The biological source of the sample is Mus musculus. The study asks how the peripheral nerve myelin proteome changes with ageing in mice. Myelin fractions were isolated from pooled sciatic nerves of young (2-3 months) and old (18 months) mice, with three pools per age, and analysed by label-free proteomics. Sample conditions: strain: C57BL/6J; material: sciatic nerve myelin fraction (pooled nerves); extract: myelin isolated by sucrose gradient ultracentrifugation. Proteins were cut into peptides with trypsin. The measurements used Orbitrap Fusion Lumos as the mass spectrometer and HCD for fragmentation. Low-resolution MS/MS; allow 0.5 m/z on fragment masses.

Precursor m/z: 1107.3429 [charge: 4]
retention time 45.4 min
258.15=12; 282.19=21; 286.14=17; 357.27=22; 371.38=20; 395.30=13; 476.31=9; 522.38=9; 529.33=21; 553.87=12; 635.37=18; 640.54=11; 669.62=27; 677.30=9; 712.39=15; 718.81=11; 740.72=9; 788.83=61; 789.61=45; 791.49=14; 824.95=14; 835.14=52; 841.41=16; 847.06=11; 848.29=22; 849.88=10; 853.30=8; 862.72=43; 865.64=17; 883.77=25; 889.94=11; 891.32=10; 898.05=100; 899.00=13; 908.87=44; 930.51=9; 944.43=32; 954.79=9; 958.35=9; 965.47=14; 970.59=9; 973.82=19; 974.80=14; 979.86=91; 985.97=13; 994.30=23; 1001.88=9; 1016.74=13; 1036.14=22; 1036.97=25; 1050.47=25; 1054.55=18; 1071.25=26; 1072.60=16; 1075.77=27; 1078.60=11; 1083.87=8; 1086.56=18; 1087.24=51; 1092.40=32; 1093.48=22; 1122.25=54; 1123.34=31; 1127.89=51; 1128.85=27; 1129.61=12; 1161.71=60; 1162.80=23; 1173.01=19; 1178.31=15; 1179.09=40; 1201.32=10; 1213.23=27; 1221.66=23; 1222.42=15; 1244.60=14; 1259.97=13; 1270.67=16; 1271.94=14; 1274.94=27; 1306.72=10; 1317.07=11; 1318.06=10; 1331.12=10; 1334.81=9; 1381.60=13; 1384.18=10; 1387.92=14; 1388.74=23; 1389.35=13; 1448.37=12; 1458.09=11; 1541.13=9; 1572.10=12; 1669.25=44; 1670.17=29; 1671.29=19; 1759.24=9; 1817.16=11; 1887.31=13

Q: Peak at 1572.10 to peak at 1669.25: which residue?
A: Gap: 97.15 | Match: proline (P) | Residue mass: 97.05

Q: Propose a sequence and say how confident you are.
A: HSEWHVNTDYSYGFAYILAWVAFPLALLSGIIYVILRK - firm

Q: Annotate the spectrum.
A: b15++ = 898.05, b16++ = 979.86, b13++ = 788.83, y10 = 1161.71, y20++ = 1122.25, y15++ = 835.14, b19++ = 1127.89, y15 = 1669.25, y16++ = 908.87, b14++ = 862.72, y21++ = 1179.09, b18++ = 1092.40, y17++ = 944.43, y15 13C = 1670.17, y11 = 1274.94, y10 13C = 1162.80, b17++ = 1036.14, y4 = 529.33, b10++ = 635.37, b21++ = 1270.67, y6 = 791.49, y12 = 1387.92, y17 = 1887.31, y14 = 1572.10, b9++ = 553.87, y23++ = 1317.07, b4-H2O = 522.38, b5 = 677.30

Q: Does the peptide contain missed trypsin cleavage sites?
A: 1, on the C-terminal side of R37.

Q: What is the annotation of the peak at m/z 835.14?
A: For m/z 835.14, the assignment is y15++: the last 15 residues (PLALLSGIIYVILRK), charge 2+.

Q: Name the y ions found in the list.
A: y4, y6, y10, y11, y12, y14, y15, y16, y17, y20, y21 and y23.